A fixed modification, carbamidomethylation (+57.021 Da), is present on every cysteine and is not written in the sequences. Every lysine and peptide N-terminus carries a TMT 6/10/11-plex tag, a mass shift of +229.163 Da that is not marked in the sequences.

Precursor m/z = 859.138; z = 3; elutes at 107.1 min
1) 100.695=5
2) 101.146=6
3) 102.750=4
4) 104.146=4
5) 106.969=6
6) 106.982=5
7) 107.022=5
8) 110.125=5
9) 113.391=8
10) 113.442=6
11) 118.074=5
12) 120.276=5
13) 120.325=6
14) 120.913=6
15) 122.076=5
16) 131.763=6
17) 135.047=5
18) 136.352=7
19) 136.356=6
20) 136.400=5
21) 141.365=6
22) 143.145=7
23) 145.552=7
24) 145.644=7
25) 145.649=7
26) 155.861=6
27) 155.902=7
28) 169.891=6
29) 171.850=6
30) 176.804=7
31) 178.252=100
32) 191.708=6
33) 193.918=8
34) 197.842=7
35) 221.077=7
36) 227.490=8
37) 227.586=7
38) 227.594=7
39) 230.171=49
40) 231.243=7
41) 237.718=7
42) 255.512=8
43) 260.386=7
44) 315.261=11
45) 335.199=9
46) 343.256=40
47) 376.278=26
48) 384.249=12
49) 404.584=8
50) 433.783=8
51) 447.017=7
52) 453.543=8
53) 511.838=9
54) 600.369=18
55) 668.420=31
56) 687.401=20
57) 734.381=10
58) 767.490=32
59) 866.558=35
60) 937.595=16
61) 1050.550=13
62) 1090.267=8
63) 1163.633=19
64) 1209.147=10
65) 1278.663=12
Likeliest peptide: IPIDVVAM(+15.99)NVDLM(+31.99)TVSSHK
Assignment confidence: 0.80
Neutral mass: 2574.392 Da
Fragment matches: 376.278 y1; 600.369 y3; 687.401 y4; 1050.550 y7; 1163.633 y8; 1278.663 y9; 343.256 b1; 668.420 b4; 767.490 b5; 866.558 b6; 937.595 b7; 335.199 y4-18(2+); 315.261 a1; 230.171 whole tag

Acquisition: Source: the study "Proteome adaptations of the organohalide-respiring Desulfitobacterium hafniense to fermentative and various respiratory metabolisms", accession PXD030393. Source species: Desulfitobacterium hafniense DCB-2. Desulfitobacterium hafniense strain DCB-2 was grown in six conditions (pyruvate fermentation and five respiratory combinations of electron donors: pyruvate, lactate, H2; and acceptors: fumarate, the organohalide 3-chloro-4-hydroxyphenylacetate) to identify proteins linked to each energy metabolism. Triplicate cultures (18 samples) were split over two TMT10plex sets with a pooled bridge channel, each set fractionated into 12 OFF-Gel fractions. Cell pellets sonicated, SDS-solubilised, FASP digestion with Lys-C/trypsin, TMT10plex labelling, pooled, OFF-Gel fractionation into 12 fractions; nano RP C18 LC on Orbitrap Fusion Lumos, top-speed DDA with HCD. Experimental condition: strain: DCB-2; material: cells; extract: OFF-Gel peptide fraction; fraction: 05. Proteolysis was carried out with trypsin. MS/MS on Orbitrap Fusion Lumos, fragmentation by HCD.